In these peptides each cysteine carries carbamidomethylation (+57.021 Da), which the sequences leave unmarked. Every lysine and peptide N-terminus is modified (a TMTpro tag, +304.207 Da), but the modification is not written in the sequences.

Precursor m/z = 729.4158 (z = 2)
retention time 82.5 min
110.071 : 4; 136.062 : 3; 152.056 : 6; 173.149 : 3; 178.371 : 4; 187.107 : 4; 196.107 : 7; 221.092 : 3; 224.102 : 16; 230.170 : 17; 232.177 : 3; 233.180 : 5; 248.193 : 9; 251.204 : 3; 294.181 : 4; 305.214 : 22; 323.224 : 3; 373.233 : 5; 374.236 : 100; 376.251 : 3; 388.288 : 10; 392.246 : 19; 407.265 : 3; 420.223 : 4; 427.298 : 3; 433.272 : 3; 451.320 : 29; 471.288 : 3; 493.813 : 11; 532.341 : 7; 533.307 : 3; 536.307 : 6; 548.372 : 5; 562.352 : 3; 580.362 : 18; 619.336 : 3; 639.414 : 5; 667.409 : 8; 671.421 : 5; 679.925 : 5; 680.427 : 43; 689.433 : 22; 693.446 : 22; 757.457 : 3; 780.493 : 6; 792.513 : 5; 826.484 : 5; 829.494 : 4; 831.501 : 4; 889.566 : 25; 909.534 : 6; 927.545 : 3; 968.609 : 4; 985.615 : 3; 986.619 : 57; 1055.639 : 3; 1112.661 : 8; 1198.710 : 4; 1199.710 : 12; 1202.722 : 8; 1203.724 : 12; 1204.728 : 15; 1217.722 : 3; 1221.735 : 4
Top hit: S(ph)PPVLEK
Probability: 0.99
Molecular formula: C51[13C]14H111N10[15N]4O20P | Theoretical neutral mass: 1456.8188 Da | Matched intensity: 42% | Bond coverage: 6 of 6 | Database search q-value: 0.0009 | Protein: Ladinin-1 (Lad1, P57016) | Protein's organism: Mus musculus
Annotated peaks:
294.181 → internal PPV
305.214 → whole tag
407.265 → internal PPVL
451.320 → y1
471.288 → b2-H3PO4
493.813 → y6++
536.307 → internal PPVLE
562.352 → y2-H2O
580.362 → y2
667.409 → b4-H3PO4
680.427 → p-H3PO4++
693.446 → y3
780.493 → b5-H3PO4
792.513 → y4
889.566 → y5
909.534 → b6-H3PO4
968.609 → y6-H2O
986.619 → y6

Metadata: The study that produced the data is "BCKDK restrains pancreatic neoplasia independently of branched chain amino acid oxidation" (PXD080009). organism=Mus musculus. Sample details: material: pancreas tissue; extract: phosphopeptide enrichment (Fe-NTA). Cleaved with trypsin. Tandem mass spectra were obtained on Orbitrap Fusion Lumos by means of HCD fragmentation.